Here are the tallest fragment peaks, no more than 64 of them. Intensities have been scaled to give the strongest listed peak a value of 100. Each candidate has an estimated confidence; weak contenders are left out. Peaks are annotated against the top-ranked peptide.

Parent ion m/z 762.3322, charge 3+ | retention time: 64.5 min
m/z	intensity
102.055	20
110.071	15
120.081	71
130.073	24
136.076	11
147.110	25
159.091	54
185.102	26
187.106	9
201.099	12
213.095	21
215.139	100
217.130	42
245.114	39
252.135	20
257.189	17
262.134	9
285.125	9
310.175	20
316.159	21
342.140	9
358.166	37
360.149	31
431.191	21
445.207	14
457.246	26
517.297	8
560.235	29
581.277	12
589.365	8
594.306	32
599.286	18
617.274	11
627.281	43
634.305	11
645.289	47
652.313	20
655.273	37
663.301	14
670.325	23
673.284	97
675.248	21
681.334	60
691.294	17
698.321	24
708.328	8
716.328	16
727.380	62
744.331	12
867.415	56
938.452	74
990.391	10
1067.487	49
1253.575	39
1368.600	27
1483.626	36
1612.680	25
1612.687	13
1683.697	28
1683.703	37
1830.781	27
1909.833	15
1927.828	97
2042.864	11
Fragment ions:
147.110 → y1
310.175 → y2
457.246 → y3
594.306 → y4
681.334 → y5
867.415 → y6
938.452 → y7
1067.487 → y8
1253.575 → y9
627.281 → y9++
1368.600 → y10
1483.626 → y11
1612.680 → y12
1683.703 → y13
1830.781 → y14
1927.828 → y15
2042.864 → y16
358.166 → b3
1909.833 → y15-H2O
215.139 → a2
431.191 → internal DPFA
445.207 → internal PFAE
560.235 → internal PFAED
102.055 → imm. E
110.071 → imm. H
120.081 → imm. F
136.076 → imm. Y
159.091 → imm. W
Best candidate: IEDPFAEDDWEAWSHFYK
Confidence: high, 99%
Modifications: none
Elemental formula: C108H137N23O33
Calculated monoisotopic mass: 2283.9749 Da
Intensity explained: 57%
Bond coverage: 16 of 17
Specificity: one end was not made by the enzyme
Residues whose order the peaks leave open: I1-E2

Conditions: Proteins were digested with trypsin.